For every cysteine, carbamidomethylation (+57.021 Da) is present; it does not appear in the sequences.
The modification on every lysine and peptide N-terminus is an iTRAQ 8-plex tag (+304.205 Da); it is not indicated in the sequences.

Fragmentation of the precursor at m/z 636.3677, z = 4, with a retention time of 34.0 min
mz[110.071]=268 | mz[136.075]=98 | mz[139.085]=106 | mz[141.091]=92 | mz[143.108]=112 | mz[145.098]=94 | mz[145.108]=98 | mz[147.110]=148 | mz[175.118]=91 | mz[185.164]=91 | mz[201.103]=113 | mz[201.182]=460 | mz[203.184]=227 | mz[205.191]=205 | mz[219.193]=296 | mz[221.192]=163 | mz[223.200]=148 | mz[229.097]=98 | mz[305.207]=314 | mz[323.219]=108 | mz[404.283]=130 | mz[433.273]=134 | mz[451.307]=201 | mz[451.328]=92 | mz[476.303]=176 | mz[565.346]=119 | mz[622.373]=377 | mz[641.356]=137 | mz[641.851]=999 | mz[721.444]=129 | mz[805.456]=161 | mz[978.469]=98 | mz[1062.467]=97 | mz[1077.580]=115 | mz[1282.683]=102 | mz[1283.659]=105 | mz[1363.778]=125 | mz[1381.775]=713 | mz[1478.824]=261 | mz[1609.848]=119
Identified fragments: 451.31 (y1) | 565.35 (y2) | 622.37 (y3) | 721.44 (y4) | 404.28 (b1) | 476.30 (b3^2) | 1282.68 (b6) | 641.85 (b6^2) | 1381.78 (b7) | 1478.82 (b8) | 1609.85 (b9) | 805.46 (b9^2) | 1363.78 (b7-H2O) | 201.10 (internal PM-CO) | 229.10 (internal PM)
Call: VKDSEDVPMVLVGNK (confidence 99%)
Modifications: only the fixed ones; Chemical formula: C91[13C]21H192N27[15N]3O33S; Precursor neutral mass: 2541.442 Da; Residues whose order the peaks leave open: K2-D3, S4-D6, V10-L11

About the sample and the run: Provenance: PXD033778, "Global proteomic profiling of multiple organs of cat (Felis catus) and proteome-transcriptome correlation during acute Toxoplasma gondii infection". The origin of the sample is Felis catus. Sample conditions: time: 7 days post-infection. Protein digestion was performed with trypsin. The instrument in this experiment was TripleTOF 5600.